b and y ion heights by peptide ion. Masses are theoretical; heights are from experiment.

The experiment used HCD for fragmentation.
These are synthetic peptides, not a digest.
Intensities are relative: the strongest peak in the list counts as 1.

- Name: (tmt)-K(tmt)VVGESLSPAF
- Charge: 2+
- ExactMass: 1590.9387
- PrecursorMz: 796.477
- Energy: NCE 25
- 237.123 / 0.03 [y2+]
- 334.176 / 0.61 [y3+]
- 421.208 / 0.14 [y4+]
- 486.318 / 0.05 [b5++]
- 529.834 / 0.06 [b6++]
- 586.376 / 0.24 [b7++]
- 587.428 / 0.03 [b1+]
- 629.892 / 1.00 [b8++]
- 678.419 / 0.04 [b9++]
- 686.497 / 0.02 [b2+]
- 713.937 / 0.62 [b10++]
- 785.565 / 0.04 [b3+]
- 807.388 / 0.01 [y8+]
- 971.629 / 0.03 [b5+]
- 1058.661 / 0.04 [b6+]
- 1171.745 / 0.13 [b7+]
- 1258.777 / 0.36 [b8+]

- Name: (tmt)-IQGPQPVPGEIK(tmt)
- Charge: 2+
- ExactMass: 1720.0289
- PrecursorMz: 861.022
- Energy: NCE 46
- 343.254 / 1.00 [b1+]
- 376.276 / 0.67 [y1+]
- 471.313 / 0.86 [b2+]
- 489.360 / 0.32 [y2+]
- 528.334 / 0.57 [b3+]
- 618.402 / 0.07 [y3+]
- 625.387 / 0.09 [b4+]
- 675.424 / 0.15 [y4+]
- 753.446 / 0.49 [b5+]
- 772.477 / 0.83 [y5+]
- 850.498 / 0.04 [b6+]
- 871.545 / 0.03 [y6+]
- 949.567 / 0.03 [b7+]
- 968.598 / 0.06 [y7+]

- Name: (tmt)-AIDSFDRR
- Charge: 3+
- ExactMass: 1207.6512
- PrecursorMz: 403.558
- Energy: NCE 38
- 166.114 / 1.00 [y2++]
- 175.119 / 0.56 [y1+]
- 223.627 / 0.06 [y3++]
- 297.161 / 0.10 [y4++]
- 301.207 / 0.52 [b1+]
- 331.220 / 0.13 [y2+]
- 340.677 / 0.87 [y5++]
- 398.191 / 0.04 [y6++]
- 414.291 / 0.33 [b2+]
- 446.247 / 0.03 [y3+]
- 454.733 / 0.06 [y7++]
- 529.318 / 0.75 [b3+]
- 616.350 / 0.16 [b4+]
- 680.347 / 0.02 [y5+]
- 763.419 / 0.01 [b5+]
- 795.374 / 0.02 [y6+]
- 878.446 / 0.06 [b6+]

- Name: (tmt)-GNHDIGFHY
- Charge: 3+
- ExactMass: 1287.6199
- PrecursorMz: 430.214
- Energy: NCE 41
- 182.081 / 0.05 [y1+]
- 269.650 / 0.31 [b3++]
- 287.192 / 0.28 [b1+]
- 319.140 / 0.23 [y2+]
- 327.164 / 0.85 [b4++]
- 383.706 / 0.02 [b5++]
- 401.235 / 1.00 [b2+]
- 412.217 / 0.06 [b6++]
- 523.230 / 0.03 [y4+]
- 538.294 / 0.11 [b3+]
- 653.320 / 0.32 [b4+]
- 766.405 / 0.03 [b5+]
- 823.426 / 0.05 [b6+]

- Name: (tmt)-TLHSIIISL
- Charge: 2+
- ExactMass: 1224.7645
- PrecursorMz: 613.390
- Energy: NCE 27
- 219.134 / 0.07 [y2+]
- 332.218 / 0.05 [y3+]
- 334.700 / 0.13 [b4++]
- 391.242 / 0.50 [b5++]
- 391.742 / 0.13 [y7++]
- 445.302 / 0.02 [y4+]
- 447.784 / 1.00 [b6++]
- 448.284 / 0.34 [y8++]
- 504.326 / 0.30 [b7++]
- 547.842 / 0.14 [b8++]
- 581.361 / 0.03 [b3+]
- 668.393 / 0.03 [b4+]
- 781.477 / 0.07 [b5+]
- 782.477 / 0.02 [y7+]
- 894.561 / 0.08 [b6+]
- 895.561 / 0.02 [y8+]
- 1007.645 / 0.02 [b7+]

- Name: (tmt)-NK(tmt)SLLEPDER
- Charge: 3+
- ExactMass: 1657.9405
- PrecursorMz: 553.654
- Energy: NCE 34
- 175.119 / 0.14 [y1+]
- 304.162 / 1.00 [y2+]
- 344.213 / 0.01 [b1+]
- 351.239 / 0.03 [b2++]
- 394.755 / 0.04 [b3++]
- 451.297 / 0.10 [b4++]
- 507.839 / 0.12 [b5++]
- 516.241 / 0.07 [y4+]
- 572.361 / 0.39 [b6++]
- 620.887 / 0.01 [b7++]
- 678.400 / 0.70 [b8++]
- 742.922 / 0.04 [b9++]
- 758.368 / 0.02 [y6+]